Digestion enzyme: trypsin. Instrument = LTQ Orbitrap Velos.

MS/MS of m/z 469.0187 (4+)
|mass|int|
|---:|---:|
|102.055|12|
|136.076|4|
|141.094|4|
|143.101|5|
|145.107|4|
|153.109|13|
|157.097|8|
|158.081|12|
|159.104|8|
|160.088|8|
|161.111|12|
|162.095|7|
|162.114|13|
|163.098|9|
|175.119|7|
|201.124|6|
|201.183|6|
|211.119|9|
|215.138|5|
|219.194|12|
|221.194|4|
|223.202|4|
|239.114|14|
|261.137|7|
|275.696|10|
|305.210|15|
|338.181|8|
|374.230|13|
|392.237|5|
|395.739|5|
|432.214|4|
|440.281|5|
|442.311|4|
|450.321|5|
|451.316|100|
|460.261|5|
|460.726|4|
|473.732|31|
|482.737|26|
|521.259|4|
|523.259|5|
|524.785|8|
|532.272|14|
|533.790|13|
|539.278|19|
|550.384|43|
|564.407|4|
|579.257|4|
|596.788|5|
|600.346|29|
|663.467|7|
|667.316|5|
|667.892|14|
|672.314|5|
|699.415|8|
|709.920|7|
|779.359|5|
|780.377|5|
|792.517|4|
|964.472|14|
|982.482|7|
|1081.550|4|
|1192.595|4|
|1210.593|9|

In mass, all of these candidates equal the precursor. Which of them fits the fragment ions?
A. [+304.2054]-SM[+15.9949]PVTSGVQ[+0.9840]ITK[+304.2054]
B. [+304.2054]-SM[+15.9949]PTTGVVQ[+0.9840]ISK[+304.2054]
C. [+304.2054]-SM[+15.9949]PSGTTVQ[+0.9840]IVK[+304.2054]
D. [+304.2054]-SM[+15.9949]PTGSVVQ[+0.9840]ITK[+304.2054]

Candidate C.

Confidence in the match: 0.95
Annotation: y1 = 451.316 | y2 = 550.384 | b2 = 539.278 | tag ion = 305.210 | y10^2+ = 667.892 | b7-H2O = 964.472 | y2^2+ = 275.696 | b9 = 1210.593 | y3 = 663.467 | b7 = 982.482 | b1 = 392.237 | b5 = 780.377 | b8 = 1081.550 | y4 = 792.517 | b9-H2O = 1192.595